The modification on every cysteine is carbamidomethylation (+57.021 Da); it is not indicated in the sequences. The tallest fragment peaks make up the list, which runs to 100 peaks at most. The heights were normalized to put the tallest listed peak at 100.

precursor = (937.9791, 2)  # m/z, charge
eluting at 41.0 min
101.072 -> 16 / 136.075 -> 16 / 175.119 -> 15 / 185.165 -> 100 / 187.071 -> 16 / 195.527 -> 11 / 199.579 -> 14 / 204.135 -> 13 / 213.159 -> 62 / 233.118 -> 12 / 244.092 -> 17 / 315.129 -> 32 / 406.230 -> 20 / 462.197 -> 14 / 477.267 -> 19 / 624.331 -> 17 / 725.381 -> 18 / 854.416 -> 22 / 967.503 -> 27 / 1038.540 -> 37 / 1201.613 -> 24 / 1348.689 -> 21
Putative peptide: LVADQFYAIETFATTGK
Chance of being right: 0.99
Modified residues: none | Theoretical neutral mass: 1873.9462 Da | Error: -1.4 ppm | Cleavages seen: 11 of 16 | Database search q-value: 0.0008 | Taxon: Anncaliia algerae | Neutral mass: 1873.944 Da
Identified fragments:
185.165: a2
213.159: b2
1038.540: y10
315.129: internal ADQ
967.503: y9
1201.613: y11
854.416: y8
1348.689: y12
406.230: y4
477.267: y5
725.381: y7
244.092: internal DQ
624.331: y6
101.072: immonium Q
187.071: internal AD
136.075: immonium Y
462.197: internal ADQF
204.135: y2

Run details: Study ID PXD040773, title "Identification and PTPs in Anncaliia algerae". The sample was obtained from Anncaliia algerae. Conditions of this sample: material: purified polar tubes from germinated spores; extract: total extract: 2.5% SDS with 100 mM DTT. The protein sample was treated with trypsin for digestion. Instrument = Q Exactive HF; fragmentation = HCD.